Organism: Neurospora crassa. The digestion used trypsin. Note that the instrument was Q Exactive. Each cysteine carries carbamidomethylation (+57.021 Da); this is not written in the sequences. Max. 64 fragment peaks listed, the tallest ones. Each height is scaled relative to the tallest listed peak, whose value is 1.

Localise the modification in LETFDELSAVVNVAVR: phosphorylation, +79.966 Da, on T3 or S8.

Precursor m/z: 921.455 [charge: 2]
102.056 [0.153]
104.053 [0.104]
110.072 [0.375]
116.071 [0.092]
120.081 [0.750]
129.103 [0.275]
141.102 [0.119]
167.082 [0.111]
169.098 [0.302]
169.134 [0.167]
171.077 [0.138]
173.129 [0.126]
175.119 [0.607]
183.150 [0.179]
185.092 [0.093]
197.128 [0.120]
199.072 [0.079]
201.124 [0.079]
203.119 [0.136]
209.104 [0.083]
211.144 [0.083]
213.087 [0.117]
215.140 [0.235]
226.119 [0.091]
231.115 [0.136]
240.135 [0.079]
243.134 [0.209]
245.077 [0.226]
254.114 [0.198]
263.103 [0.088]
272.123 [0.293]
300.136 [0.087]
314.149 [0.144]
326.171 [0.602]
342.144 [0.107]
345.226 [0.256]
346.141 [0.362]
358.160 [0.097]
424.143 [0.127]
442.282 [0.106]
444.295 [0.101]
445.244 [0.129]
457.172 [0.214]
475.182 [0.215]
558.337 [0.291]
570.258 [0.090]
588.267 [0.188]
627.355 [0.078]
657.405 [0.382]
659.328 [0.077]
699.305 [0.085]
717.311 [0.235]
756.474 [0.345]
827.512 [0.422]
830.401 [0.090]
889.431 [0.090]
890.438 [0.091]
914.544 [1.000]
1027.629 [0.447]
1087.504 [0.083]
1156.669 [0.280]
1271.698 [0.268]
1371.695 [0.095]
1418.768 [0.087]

Assigned site T3: LET[Phospho]FDELSAVVNVAVR. The modification must be on T3, not on S8, to fit y9+ at 914.544, y10+ at 1027.629 and y11+ at 1156.669.

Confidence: 99%
Fragment matches: 102.056 is immonium E | 120.081 is immonium F | 173.129 is internal LS-CO | 175.119 is y1+ | 201.124 is internal LS | 215.140 is a2+ | 243.134 is b2+ | 245.077 is internal DE | 263.103 is internal FD | 326.171 is b3-H3PO4+ | 345.226 is y3+ | 358.160 is internal DEL | 444.295 is y4+ | 558.337 is y5+ | 588.267 is b5-H3PO4+ | 657.405 is y6+ | 717.311 is b6-H3PO4+ | 756.474 is y7+ | 827.512 is y8+ | 830.401 is b7-H3PO4+ | 914.544 is y9+ | 1027.629 is y10+ | 1156.669 is y11+ | 1271.698 is y12+ | 1418.768 is y13+